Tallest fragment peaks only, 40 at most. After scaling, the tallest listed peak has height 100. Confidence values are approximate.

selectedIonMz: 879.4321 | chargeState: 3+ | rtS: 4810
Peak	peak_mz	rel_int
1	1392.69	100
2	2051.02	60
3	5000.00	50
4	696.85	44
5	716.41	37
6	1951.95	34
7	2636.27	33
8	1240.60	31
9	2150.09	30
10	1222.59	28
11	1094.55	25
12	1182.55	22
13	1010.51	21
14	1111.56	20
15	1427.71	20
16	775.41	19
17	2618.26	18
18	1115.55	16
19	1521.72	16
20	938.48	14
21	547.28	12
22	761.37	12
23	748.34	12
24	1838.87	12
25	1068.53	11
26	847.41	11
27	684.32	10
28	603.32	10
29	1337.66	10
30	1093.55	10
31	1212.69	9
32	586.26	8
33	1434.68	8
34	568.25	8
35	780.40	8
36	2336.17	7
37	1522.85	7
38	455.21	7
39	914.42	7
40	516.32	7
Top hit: EGNWVVLQNC(cam)HLAPSWMPQLEK
Confidence in the match: probable, 90%
Modifications: carbamidomethylation on C10
Theoretical neutral mass: 2635.2675 Da
Precursor mass error: +2.6 ppm
Bonds covered: 6 of 21
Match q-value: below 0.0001
Precursor neutral mass: 2635.274 Da
Stretches of unproven order: E1-N3, Q8-A13, P14-K22
Fragment annotation: 568.25 -> b5-H2O | 586.26 -> b5 | 761.37 -> b13^2 | 780.40 -> b7-H2O | 1115.55 -> y9 | 1182.55 -> b10-H2O | 1521.72 -> b13 | 1838.87 -> y15 | 1951.95 -> y16 | 2051.02 -> y17 | 2150.09 -> y18 | 2336.17 -> y19 | 2636.27 -> precursor
Apparently also in the isolation window: RGFEIIYMTEPIDEYC(cam)VQQLK, 3+, precursor 878.10. Ions: 516.32 -> y4 | 603.32 -> b5 | 716.41 -> b6 | 775.41 -> y6 | 938.48 -> y7 | 1010.51 -> b8 | 1111.56 -> b9 | 1240.60 -> b10 | 1337.66 -> b11 | 1392.69 -> y11

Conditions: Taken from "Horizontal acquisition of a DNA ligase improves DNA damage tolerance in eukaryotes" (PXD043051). Taxon: Adineta vaga. Sample details: material: whole animal soluble protein extract. The protease used was trypsin. The data come from timsTOF Pro.